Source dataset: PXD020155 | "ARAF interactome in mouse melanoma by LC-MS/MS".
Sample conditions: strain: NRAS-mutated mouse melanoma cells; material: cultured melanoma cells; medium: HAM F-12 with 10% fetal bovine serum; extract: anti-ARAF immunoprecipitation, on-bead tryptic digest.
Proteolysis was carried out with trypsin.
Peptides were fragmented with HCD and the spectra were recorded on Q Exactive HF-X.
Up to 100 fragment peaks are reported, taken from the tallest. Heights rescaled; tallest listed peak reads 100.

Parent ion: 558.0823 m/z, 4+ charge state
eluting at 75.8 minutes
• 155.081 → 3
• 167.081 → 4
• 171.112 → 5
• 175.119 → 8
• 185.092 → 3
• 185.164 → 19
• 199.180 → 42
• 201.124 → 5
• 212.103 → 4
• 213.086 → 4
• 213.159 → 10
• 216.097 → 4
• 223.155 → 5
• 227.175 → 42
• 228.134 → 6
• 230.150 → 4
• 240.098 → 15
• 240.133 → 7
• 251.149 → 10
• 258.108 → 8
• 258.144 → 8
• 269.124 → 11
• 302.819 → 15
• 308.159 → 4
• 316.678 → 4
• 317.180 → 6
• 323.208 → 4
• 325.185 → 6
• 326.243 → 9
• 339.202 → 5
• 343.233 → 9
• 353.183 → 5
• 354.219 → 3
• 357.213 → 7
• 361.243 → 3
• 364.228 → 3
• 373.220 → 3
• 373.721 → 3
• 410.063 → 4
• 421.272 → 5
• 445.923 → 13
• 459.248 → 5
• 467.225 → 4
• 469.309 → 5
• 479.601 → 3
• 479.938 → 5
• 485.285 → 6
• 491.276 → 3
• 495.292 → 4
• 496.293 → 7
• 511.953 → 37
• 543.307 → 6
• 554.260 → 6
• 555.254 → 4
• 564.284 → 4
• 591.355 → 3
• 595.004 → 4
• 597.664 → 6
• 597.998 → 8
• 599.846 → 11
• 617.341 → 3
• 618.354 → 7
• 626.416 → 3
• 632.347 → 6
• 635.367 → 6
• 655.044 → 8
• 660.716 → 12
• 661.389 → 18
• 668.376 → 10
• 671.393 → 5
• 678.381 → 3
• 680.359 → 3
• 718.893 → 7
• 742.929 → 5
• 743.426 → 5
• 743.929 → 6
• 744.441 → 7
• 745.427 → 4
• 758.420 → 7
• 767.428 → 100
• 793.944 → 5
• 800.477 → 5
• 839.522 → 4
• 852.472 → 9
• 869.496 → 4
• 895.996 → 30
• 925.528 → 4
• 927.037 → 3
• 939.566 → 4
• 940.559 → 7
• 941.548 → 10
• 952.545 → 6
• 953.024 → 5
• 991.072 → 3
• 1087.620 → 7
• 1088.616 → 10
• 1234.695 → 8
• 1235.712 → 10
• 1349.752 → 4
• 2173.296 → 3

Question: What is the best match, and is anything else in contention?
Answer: LLVISGIPTHLDEAVVRGAIR
Probability correct: 99%
Could also be: none

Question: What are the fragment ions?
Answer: internal GI = 171.112, y1 = 175.119, internal LV-CO = 185.164, a2 = 199.180, internal IS = 201.124, internal LV = 213.159, internal HL-CO = 223.155, b2 = 227.175, internal ISG-H2O = 240.133, internal HL = 251.149, internal ISG = 258.144, b3 = 326.243, internal VISG = 357.213, y8 2+ = 421.272, y12 3+ = 445.923, internal THLD = 467.225, y13 3+ = 479.601, y13 3+ 13C = 479.938, y14 3+ = 511.953, y10 2+ = 543.307, y17 3+ = 597.664, y17 3+ 13C = 597.998, y11 2+ = 599.846, y18 3+ = 635.367, y12 2+ = 668.376, y13 2+ = 718.893, y14-H2O 2+ = 758.420, y14 2+ = 767.428, y16 2+ = 852.472, y17 2+ = 895.996, b18-H2O 2+ = 927.037, y18 2+ = 952.545

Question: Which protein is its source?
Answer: HECT domain E3 ubiquitin protein ligase 4 (Hectd4, E9Q2E4), residues 3399 to 3419.

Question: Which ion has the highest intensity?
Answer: The peak at m/z 767.428 is the ion y14 2+, which here means the last 14 residues (PTHLDEAVVRGAIR), charge 2+.

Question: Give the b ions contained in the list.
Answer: b2 and b3.

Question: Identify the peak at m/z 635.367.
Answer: Peak at m/z 635.367, assigned y18 3+: the last 18 residues (ISGIPTHLDEAVVRGAIR), charge 3+.